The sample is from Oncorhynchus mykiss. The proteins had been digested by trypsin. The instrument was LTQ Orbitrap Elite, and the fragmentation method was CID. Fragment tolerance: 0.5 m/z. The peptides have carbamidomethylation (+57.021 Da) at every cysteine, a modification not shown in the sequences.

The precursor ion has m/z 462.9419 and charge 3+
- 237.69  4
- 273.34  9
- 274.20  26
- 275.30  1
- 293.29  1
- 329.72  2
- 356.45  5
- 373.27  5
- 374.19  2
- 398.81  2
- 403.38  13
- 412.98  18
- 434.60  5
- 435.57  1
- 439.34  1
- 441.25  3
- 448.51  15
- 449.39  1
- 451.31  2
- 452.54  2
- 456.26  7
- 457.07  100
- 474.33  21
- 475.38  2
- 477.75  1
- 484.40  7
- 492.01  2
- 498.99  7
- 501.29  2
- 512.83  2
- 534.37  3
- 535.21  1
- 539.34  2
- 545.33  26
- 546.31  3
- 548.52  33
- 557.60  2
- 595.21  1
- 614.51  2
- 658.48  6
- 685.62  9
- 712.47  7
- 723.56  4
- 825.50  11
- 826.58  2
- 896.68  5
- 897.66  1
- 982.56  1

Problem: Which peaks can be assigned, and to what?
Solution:
- y2+, 274.20
- y3+, 403.38
- y4+, 474.33
- y4++, 237.69
- y5+, 545.33
- y5++, 273.34
- y6+, 658.48
- y9++, 498.99
- y10++, 548.52
- y4-H2O+, 456.26
- b3-H2O+, 373.27
- b6-NH3+, 712.47
- b6-H2O++, 356.45
- b7-NH3+, 825.50
- b7-H2O++, 412.98
- b8-H2O++, 448.51
- parent-H2O+++, 457.07
- b3-H2O+ M+1, 374.19
- y4+ M+1, 475.38
- y5+ M+1, 546.31
- b7-NH3+ M+1, 826.58

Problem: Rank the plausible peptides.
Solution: QYVKPLLAAEVR
Posterior probability: 99%
Lower-ranked matches: nothing close

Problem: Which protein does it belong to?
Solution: Vitellogenin (vtg1, Q92093), residues 778 to 789 (shared; other genes: 42).

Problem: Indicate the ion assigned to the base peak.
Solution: m/z 457.07 represents parent-H2O+++, namely the whole peptide after loss of water.

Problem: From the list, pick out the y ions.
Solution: y2, y3, y4, y5, y6, y9 and y10.

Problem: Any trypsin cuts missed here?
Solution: No, none.